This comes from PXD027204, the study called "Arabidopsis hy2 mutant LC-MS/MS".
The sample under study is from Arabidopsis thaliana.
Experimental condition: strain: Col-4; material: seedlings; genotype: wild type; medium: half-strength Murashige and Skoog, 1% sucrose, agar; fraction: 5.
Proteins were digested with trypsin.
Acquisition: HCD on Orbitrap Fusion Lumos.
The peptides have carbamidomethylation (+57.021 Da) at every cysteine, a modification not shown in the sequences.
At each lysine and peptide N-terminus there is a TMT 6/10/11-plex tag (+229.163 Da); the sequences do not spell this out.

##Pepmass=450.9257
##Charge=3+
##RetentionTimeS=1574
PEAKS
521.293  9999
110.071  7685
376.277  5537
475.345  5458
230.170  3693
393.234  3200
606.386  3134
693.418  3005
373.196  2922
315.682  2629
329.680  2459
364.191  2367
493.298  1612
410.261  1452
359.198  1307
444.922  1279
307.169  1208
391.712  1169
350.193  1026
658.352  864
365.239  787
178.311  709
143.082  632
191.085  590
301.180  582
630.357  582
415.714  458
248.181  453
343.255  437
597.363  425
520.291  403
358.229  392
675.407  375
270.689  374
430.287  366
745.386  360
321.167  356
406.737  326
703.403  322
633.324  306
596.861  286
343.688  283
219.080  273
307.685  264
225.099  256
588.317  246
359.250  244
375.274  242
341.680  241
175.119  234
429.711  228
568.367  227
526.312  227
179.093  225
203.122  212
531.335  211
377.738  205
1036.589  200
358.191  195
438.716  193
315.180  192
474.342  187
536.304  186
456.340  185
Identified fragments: 376.277 y1; 475.345 y2; 606.386 y3; 693.418 y4; 393.234 b1; 521.293 b2; 658.352 b3; 329.680 b3^2; 745.386 b4; 373.196 b4^2; 438.716 b5^2; 359.250 y1-NH3; 675.407 y4-H2O; 406.737 y5-H2O^2; 321.167 b3-NH3^2; 364.191 b4-H2O^2; 429.711 b5-H2O^2; 365.239 a1; 493.298 a2; 630.357 a3; 444.922 prec-H2O^3; 191.085 int. SM-CO; 219.080 int. SM; 225.099 int. HS; 110.071 immonium H; 230.170 cleaved tag
Top candidate: YQHSMVK, 0.99
Modifications: only the fixed ones
Molecular formula: C55[13C]8H101N13[15N]2O15S
Precursor error: +1.6 ppm
Cleavages seen: 6 of 6
Measured neutral mass: 1349.755 Da
Order taken from the database: none